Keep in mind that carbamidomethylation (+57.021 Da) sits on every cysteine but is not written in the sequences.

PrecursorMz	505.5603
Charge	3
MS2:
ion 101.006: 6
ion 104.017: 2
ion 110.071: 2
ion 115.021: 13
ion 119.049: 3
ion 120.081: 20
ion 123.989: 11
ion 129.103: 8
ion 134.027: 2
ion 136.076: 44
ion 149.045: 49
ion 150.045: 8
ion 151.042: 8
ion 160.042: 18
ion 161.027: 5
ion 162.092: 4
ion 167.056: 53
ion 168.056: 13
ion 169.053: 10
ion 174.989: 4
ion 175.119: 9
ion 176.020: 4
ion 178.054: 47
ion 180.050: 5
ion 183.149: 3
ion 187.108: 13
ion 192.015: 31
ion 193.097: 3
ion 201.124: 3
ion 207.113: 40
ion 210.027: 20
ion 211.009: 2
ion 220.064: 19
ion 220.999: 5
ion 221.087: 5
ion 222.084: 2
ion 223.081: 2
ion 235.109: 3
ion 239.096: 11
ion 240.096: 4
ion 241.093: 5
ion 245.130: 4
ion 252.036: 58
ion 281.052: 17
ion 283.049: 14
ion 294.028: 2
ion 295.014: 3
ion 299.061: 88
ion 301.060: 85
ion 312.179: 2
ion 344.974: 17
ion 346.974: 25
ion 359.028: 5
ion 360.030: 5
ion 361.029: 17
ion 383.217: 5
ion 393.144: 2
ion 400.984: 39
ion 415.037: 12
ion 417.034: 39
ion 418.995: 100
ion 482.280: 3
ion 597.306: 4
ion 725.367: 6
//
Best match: SFYGDGYQDVAHR
How sure: fairly high, 90%
Mods: none
Chemical formula: C67H91N19O22
Calculated mass: 1513.6586 Da
Mass error: +0.3 ppm
Bond coverage: 7 of 12
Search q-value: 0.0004
Neutral mass: 1513.659 Da
Ion assignments:
y1	175.12
y2	312.18
y3	383.22
y4	482.28
y5	597.31
y6	725.37
b2	235.11
a2	207.11
imm H	110.07
imm F	120.08
imm Y	136.08

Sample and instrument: For digestion, trypsin was used. Note that the instrument was Orbitrap Fusion. The software merged each recognised isotope cluster into one peak at charge 1.